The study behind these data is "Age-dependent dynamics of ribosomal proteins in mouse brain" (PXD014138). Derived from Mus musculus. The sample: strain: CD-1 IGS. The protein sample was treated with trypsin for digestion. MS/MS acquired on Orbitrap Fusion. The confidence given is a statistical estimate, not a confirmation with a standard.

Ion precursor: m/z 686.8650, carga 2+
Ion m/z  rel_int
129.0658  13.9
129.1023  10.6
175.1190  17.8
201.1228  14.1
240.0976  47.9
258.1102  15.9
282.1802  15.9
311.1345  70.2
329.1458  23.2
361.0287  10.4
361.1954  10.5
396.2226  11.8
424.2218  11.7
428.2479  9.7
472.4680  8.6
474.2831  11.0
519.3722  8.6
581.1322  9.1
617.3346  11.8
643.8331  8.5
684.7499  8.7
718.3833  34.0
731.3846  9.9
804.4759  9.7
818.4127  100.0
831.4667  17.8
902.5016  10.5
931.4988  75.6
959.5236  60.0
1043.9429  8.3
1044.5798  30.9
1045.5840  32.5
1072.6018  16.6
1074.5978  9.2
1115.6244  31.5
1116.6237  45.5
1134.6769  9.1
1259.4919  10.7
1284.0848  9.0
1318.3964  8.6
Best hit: EQALLSQELWR
Estimated probability: 99%
Alternative assignments: n/a
Modified residues: none; Formula: C61H97N17O19; Monoisotopic mass: 1371.7147 Da; Error: +0.6 ppm; Share of listed intensity explained: 57%; Bonds covered: 8 of 10; Protein match: Hydroxyproline dehydrogenase (Prodh2, Q8VCZ9); Protein positions: 439-449; Species: Mus musculus; Precursor neutral mass: 1371.715 Da
Assigned peaks: 818.4127 is y6+, 931.4988 is y7+, 311.1345 is b3-H2O+, 240.0976 is b2-H2O+, 1045.5840 is y8+ iso1, 1115.6244 is y9+, 1044.5798 is y8+, 329.1458 is b3+, 175.1190 is y1+, 258.1102 is b2+, 201.1228 is internal LS, 424.2218 is b4-H2O+, 474.2831 is y3+, 361.1954 is y2+, 731.3846 is y5+